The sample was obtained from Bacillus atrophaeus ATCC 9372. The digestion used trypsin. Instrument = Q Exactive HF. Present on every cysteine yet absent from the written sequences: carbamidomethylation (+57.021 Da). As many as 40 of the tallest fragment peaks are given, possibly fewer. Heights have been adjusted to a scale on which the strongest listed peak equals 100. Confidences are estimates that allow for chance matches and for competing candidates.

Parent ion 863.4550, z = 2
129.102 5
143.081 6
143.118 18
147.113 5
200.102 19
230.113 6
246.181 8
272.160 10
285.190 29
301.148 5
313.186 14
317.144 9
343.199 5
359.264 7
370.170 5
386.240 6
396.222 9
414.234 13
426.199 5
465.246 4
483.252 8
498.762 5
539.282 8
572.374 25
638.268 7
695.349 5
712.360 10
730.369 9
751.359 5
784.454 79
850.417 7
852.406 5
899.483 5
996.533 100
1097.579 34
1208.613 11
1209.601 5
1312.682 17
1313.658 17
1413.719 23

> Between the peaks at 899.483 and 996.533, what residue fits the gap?
The spacing of 97.050 matches proline (P), whose residue mass is 97.053.

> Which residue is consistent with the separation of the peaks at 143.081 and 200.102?
The residue matching the gap of 57.021 is glycine (G), residue mass 57.021.

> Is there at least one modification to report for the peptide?
None to report.

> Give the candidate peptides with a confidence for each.
AAGITSQTPDPDGGVIVK, very high, 99%

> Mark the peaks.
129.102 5 y(1)-H2O
143.081 6 b(2)
143.118 18 n/a
147.113 5 y(1)
200.102 19 b(3)
230.113 6 int(QT)
246.181 8 y(2)
272.160 10 int(GIT)
285.190 29 a(4)
301.148 5 n/a
313.186 14 b(4)
317.144 9 int(TSQ)
343.199 5 int(AGIT)
359.264 7 y(3)
370.170 5 n/a
386.240 6 a(5)
396.222 9 b(5)-H2O
414.234 13 b(5)
426.199 5 int(PDGGV)
465.246 4 n/a
483.252 8 b(6)-H2O
498.762 5 n/a
539.282 8 int(PDGGVI)
572.374 25 y(6)
638.268 7 n/a
695.349 5 n/a
712.360 10 b(8)-H2O
730.369 9 b(8)
751.359 5 n/a
784.454 79 y(8)
850.417 7 n/a
852.406 5 n/a
899.483 5 y(9)
996.533 100 y(10)
1097.579 34 y(11)
1208.613 11 y(12)-NH3
1209.601 5 n/a
1312.682 17 y(13)
1313.658 17 n/a
1413.719 23 y(14)

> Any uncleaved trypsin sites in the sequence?
No.

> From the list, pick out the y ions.
y1, y2, y3, y6, y8, y9, y10, y11, y13 and y14.

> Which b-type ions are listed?
b2, b3, b4, b5 and b8.

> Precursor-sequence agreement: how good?
The expected m/z is 863.4545, making the error +0.6 ppm.